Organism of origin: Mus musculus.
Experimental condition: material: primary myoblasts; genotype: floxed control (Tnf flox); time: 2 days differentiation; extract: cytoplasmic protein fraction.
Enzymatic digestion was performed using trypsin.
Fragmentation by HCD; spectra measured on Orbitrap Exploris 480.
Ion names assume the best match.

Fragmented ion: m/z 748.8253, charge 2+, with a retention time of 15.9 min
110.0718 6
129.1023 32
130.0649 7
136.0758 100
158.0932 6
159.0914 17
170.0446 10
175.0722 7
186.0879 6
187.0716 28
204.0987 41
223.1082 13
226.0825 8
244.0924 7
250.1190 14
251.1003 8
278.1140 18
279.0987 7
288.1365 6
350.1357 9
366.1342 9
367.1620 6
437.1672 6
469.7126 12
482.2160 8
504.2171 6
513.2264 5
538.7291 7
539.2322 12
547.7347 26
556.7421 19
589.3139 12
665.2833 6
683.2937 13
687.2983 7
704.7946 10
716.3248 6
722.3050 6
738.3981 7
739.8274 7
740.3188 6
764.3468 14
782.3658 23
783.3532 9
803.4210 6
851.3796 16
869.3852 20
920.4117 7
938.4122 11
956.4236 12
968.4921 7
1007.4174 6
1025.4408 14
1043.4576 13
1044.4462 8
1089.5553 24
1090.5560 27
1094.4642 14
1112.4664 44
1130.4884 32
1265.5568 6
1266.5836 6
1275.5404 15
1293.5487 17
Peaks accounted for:
y2 +NA	204.0987
y3 +Y	367.1620
b2 +WT	288.1365
b4 +GH	482.2160
b5 +G	539.2322
b7 +GS	683.2937
b8 +V	782.3658
b9 +S	869.3852
b10 +S	956.4236
b11 +S	1043.4576
b12 +S	1130.4884
b13 +Y	1293.5487
y2-H2O	186.0879
y2-NH3	187.0716
y3-NH3	350.1357
y4-NH3	437.1672
b7-H2O	665.2833
b8-H2O	764.3468
b9-H2O	851.3796
b10-H2O	938.4122
b10-H2O++	469.7126
b11-H2O	1025.4408
b11-H2O++	513.2264
b12-H2O	1112.4664
b12-H2O++	556.7421
b13-H2O	1275.5404
a13	1265.5568
precursor-H2O++	739.8274
precursor-NH3++	740.3188
internal-SS	175.0722
internal-YN-CO	250.1190
internal-YN	278.1140
imm H	110.0718
imm Y	136.0758
imm W	159.0914
Peptide call: WTGHGGSVSSSSYNA
Assignment confidence: confident
Other candidates: none found
Formula: C63H89N19O24
Theoretical neutral mass: 1495.6328 Da
Share of listed intensity explained: 66%
Bond coverage: 10 of 14
Species: Mus musculus
Precursor neutral mass: 1495.636 Da
Cleavage: one end was not made by the enzyme
Stretches of unproven order: W1-T2, G3-H4, G6-S7, N14-A15